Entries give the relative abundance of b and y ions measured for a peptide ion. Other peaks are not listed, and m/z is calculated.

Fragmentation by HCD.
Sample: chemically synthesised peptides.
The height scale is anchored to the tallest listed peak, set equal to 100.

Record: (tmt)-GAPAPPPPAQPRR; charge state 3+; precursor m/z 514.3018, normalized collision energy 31
175.1190/40.99 [y1], 214.6400/3.00 [y3^2+],
278.6693/1.00 [y4^2+], 287.1917/12.00 [b1],
358.2288/100.00 [b2], 362.7143/14.00 [y6^2+],
411.2407/54.00 [y7^2+], 428.2728/10.00 [y3],
455.2816/24.00 [b3], 459.7670/52.98 [y8^2+],
508.2934/43.99 [y9^2+]

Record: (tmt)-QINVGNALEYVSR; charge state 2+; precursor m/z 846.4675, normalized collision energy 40
175.1190/40.99 [y1], 262.1510/12.00 [y2],
358.2288/100.00 [b1], 361.2194/7.00 [y3],
471.3128/29.00 [b2], 524.2827/37.99 [y4],
585.3558/52.98 [b3], 653.3253/7.00 [y5],
684.4242/17.00 [b4], 741.4457/15.00 [b5],
766.4094/6.00 [y6], 837.4465/8.00 [y7],
855.4886/21.00 [b6], 926.5257/24.00 [b7],
951.4894/3.00 [y8], 1008.5109/15.00 [y9],
1039.6097/6.00 [b8], 1107.5793/8.00 [y10],
1168.6523/8.00 [b9], 1221.6222/12.00 [y11],
1334.7063/10.00 [y12]

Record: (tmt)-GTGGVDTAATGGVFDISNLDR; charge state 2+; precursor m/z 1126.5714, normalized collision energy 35
175.1190/52.00 [y1], 287.1917/12.00 [b1],
290.1459/5.00 [y2], 388.2393/11.00 [b2],
403.2299/4.00 [y3], 445.2608/8.00 [b3],
502.2823/18.01 [b4], 517.2729/5.00 [y4],
601.3507/14.00 [b5], 604.3049/12.00 [y5],
716.3776/74.02 [b6], 717.3890/100.00 [y6],
817.4253/18.01 [b7], 832.4159/7.00 [y7],
888.4624/25.00 [b8], 959.4995/24.00 [b9],
979.4843/6.00 [y8], 1060.5472/13.00 [b10],
1078.5527/3.00 [y9], 1135.5742/7.00 [y10],
1174.5901/16.00 [b12], 1192.5957/16.00 [y11],
1273.6586/13.00 [b13], 1293.6433/16.00 [y12],
1364.6804/15.00 [y13], 1420.7269/5.00 [b14],
1435.7175/13.00 [y14], 1535.7539/30.00 [b15],
1536.7653/60.01 [y15], 1648.8380/4.00 [b16],
1651.7922/12.00 [y16], 1750.8606/3.00 [y17],
1807.8821/3.00 [y18], 1849.9130/1.00 [b18],
1864.9036/5.00 [y19], 1965.9512/3.00 [y20]

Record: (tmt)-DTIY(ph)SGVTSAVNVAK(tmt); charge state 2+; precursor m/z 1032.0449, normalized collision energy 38
345.1971/58.98 [b1], 376.2757/100.00 [y1],
446.2448/46.00 [b2], 447.3128/68.02 [y2],
546.3813/27.00 [y3], 559.3289/41.99 [b3],
660.4242/52.00 [y4], 759.4926/20.00 [y5],
802.3586/26.00 [b4], 809.4261/5.00 [y13^2+],
830.5297/17.00 [y6], 889.3906/11.00 [b5],
917.5618/22.00 [y7], 946.4120/24.00 [b6],
1018.6094/23.00 [y8], 1045.4805/23.00 [b7],
1174.6993/18.01 [y10], 1261.7313/14.00 [y11],
1403.6656/9.00 [b11], 1504.7610/8.00 [y12]

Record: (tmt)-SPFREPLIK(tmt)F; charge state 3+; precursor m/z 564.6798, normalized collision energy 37
166.0863/5.00 [y1], 317.2022/46.00 [b1],
359.2159/56.01 [b4^2+], 414.2550/3.00 [b2],
423.7372/43.99 [b5^2+], 423.7862/4.00 [y5^2+],
472.2636/6.00 [b6^2+], 523.3442/79.00 [y2],
528.8056/15.00 [b7^2+], 561.3234/36.01 [b3],
566.3580/3.00 [y7^2+], 585.3477/12.00 [b8^2+],
636.4282/64.01 [y3], 688.4186/52.00 [y9^2+],
717.4245/3.00 [b4], 749.5123/23.00 [y4],
846.5651/100.00 [y5], 975.6076/23.00 [y6],
1056.6040/7.00 [b7], 1169.6880/13.00 [b8]

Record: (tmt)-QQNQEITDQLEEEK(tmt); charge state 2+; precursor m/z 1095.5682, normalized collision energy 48
358.2288/100.00 [b1], 376.2757/30.00 [y1],
486.2874/40.99 [b2], 505.3183/14.00 [y2],
600.3303/32.01 [b3], 634.3609/8.00 [y3],
728.3889/22.00 [b4], 763.4035/5.00 [y4],
857.4315/20.00 [b5], 876.4876/2.00 [y5],
970.5155/1.00 [b6], 1186.5901/2.00 [b8]

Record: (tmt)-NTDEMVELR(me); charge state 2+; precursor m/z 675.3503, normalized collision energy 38
189.1346/100.00 [y1], 302.2187/95.02 [y2],
344.2131/23.00 [b1], 431.2613/3.00 [y3],
445.2608/7.00 [b2], 530.3297/3.00 [y4],
560.2878/36.01 [b3], 661.3702/9.00 [y5],
689.3303/31.01 [b4], 790.4128/5.00 [y6],
820.3708/15.00 [b5], 919.4393/6.00 [b6],
1048.4818/5.00 [b7]

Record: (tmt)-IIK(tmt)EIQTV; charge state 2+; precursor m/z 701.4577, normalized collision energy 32
118.0863/2.00 [y1], 219.1339/6.00 [y2],
343.2543/25.00 [b1], 347.1925/3.00 [y3],
456.3383/10.00 [b2], 471.8231/48.00 [b4^2+],
528.3651/50.00 [b5^2+], 592.3943/100.00 [b6^2+],
642.9182/50.00 [b7^2+], 813.5963/1.00 [b3],
942.6389/5.00 [b4], 946.5771/7.00 [y6],
1055.7229/4.00 [b5], 1059.6611/10.00 [y7],
1183.7815/2.00 [b6]

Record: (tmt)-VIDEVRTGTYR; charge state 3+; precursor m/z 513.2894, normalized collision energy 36
175.1190/87.01 [y1], 329.2386/18.01 [b1],
338.1823/6.00 [y2], 377.2037/4.00 [y6^2+],
426.7379/100.00 [y7^2+], 442.3227/12.00 [b2],
471.2845/5.00 [b6^2+], 491.2592/58.98 [y8^2+],
496.2514/18.99 [y4], 548.7727/5.00 [y9^2+],
550.3191/4.00 [b8^2+], 557.3496/85.99 [b3],
597.2991/45.00 [y5], 600.8429/14.00 [b9^2+],
605.3148/11.00 [y10^2+], 682.3746/32.01 [b10^2+],
686.3922/68.99 [b4], 785.4606/9.00 [b5]

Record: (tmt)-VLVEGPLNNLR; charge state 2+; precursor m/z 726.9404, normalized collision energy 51
175.1190/58.98 [y1], 288.2030/12.00 [y2],
329.2386/100.00 [b1], 402.2459/6.00 [y3],
442.3227/79.00 [b2], 516.2889/3.00 [y4],
541.3911/46.00 [b3], 670.4337/23.00 [b4],
726.4257/5.00 [y6], 727.4551/42.99 [b5],
783.4471/14.00 [y7], 912.4897/3.00 [y8],
1011.5582/2.00 [y9], 1124.6422/2.00 [y10]